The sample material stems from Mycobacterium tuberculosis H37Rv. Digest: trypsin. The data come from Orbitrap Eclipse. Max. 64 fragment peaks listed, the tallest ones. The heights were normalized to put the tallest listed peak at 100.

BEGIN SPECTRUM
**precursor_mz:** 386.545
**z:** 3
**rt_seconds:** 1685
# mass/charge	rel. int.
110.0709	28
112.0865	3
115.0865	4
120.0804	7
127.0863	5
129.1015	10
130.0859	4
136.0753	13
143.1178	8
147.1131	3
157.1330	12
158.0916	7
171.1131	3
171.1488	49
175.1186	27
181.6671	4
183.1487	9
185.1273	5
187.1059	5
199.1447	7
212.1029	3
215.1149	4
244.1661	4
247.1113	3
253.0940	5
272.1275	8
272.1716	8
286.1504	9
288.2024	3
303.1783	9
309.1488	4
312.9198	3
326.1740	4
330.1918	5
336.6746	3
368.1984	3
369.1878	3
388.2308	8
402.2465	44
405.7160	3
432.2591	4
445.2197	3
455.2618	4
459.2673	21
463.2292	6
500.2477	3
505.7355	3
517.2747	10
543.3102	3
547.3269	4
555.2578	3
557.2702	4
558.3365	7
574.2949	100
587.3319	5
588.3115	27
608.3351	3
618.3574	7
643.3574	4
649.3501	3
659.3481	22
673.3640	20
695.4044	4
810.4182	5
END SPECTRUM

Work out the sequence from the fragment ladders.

The precursor, m/z 386.545 with charge state 3+, has neutral mass 1156.613 Da.

y series read C-terminus first; origin at water plus a proton (19.018):
y1 175.1186: +156.1008 = R
y2 303.1783: +128.0597 = Q
y3 402.2465: +99.0682 = V
y4 459.2673: +57.0208 = G
y5 558.3365: +99.0692 = V
y6 695.4044: +137.0679 = H
y7 810.4182: +115.0138 = D
The whole peptide (MH+) lies 347.20 above the last y ion, matching an unread stretch

These singly charged ions give only part of the sequence: [gap 347.20]DHVGVQR.

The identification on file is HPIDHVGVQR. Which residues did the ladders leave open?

- HPI: calculated 347.196, observed 347.20
Peptide mass: 1156.610 Da (calculated).

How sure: 0.99
Peak identities: y3+ (402.25), H immonium (110.07), y1+ (175.12), y4+ (459.27), y2-NH3+ (286.15), y2+ (303.18), y5+ (558.34), y1-NH3+ (158.09), b4+ (463.23), b3-H2O+ (330.19), y7+ (810.42), y6+ (695.40), PID internal (326.17), y7++ (405.72), R-NH3 immonium (112.09), b4-H2O+ (445.22)